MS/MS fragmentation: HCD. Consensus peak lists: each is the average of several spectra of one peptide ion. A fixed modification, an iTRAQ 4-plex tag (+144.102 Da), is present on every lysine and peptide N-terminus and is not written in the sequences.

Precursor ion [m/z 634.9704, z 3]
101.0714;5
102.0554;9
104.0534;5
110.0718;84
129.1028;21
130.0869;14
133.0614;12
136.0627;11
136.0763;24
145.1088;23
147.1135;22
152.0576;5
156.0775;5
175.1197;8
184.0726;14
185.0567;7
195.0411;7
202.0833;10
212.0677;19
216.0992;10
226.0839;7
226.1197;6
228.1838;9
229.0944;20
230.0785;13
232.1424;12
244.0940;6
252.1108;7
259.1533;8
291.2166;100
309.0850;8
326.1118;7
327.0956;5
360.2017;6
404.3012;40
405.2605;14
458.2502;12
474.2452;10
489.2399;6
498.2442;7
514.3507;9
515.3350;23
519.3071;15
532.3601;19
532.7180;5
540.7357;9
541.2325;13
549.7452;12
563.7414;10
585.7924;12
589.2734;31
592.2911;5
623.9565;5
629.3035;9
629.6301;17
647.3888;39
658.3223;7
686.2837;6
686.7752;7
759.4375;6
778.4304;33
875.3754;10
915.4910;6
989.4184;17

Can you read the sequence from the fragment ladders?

The precursor ion (m/z 634.9704, charge 3+) has a neutral mass of 1901.889 Da.

y ladder, starting at 19.018 for water plus a proton, read from the C-terminus:
y1 291.2166: +272.1988 = K(+144.10)
y2 404.3012: +113.0846 = L/I
y3 532.3601: +128.0589 = Q
y4 647.3888: +115.0287 = D
y5 778.4304: +131.0416 = M
y6 915.4910: +137.0606 = H
From the last y ion to the intact peptide (MH+): 987.41 = an open gap

b series (read from the N-terminus; start 1.007, a proton):
b1 232.1424: +231.1351 = S with the terminal +144.10
b2 360.2017: +128.0593 = Q
b3 474.2452: +114.0435 = N
b4 589.2734: +115.0282 = D

Between the cleavages of b 589.2734 and y 915.4910, by the precursor mass: 399.14 = an open gap

Sequence with mass gaps: SQND(399.14 Da)HMDQLK. Each L may be isoleucine.

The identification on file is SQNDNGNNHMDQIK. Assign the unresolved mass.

- NGNN: calculated 399.150, observed 399.14
The peptide's calculated mass is 1901.889 Da.

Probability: 99%
Fragment matches:
291.2166 y1
404.3012 y2
532.3601 y3
647.3888 y4
778.4304 y5
915.4910 y6
458.2502 y6 2+
232.1424 b1
360.2017 b2
474.2452 b3
589.2734 b4
686.2837 b11 2+
514.3507 y3-H2O
515.3350 y3-NH3
592.2911 y9-NH3 2+
629.3035 p-NH3 3+
202.0833 int(ND-CO)
216.0992 int(DQ-CO)
229.0944 int(NN)
230.0785 int(ND)
244.0940 int(DQ)
252.1108 int(NH)
101.0714 imm. Q
104.0534 imm. M
110.0718 imm. H
145.1088 whole tag
629.6301 p-NH3 3+ isotope
686.7752 b11 2+ isotope